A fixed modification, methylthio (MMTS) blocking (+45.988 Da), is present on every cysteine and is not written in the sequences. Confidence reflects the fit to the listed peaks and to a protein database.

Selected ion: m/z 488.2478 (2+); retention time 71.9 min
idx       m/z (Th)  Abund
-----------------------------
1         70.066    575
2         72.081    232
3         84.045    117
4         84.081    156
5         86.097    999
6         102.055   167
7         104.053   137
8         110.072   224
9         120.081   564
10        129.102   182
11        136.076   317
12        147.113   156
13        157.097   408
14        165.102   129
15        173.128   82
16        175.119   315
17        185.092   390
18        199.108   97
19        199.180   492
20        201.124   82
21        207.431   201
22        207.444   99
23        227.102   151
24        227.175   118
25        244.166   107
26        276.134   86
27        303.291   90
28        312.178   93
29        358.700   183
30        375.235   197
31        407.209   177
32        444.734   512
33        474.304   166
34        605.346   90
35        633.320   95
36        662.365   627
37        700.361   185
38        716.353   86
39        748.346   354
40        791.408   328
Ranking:
* SPEGMVSLR 0.99
PTMs: none
Backbone bonds with an ion: 7 of 8
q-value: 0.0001
Organism: Mus musculus
Order not shown by the fragments: S7-L8
Peak annotations:
ion	m/z
imm P	70.066
imm V	72.081
imm E-H2O	84.045
imm L/I	86.097
imm E	102.055
imm M	104.053
a2	157.097
internal SL-CO	173.128
y1	175.119
b2	185.092
internal PE-CO	199.108
internal SL	201.124
internal PE	227.102
y3	375.235
y8++	444.734
y4	474.304
y5	605.346
y6	662.365
y7	791.408

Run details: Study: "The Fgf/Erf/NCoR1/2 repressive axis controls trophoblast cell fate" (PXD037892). Source species: Mus musculus. Recorded for this sample: strain: TSGFP trophoblast stem cell line; material: trophoblast stem cells; genotype: Tbl1x-3xFlag overexpression; treatment: PD0325901; dose: 3 µM; extract: anti-FLAG co-immunoprecipitation of nuclear extract, on-bead digest; method: Q Exactive HF. Protease for the digest: trypsin. The technique used to fragment the peptides was HCD.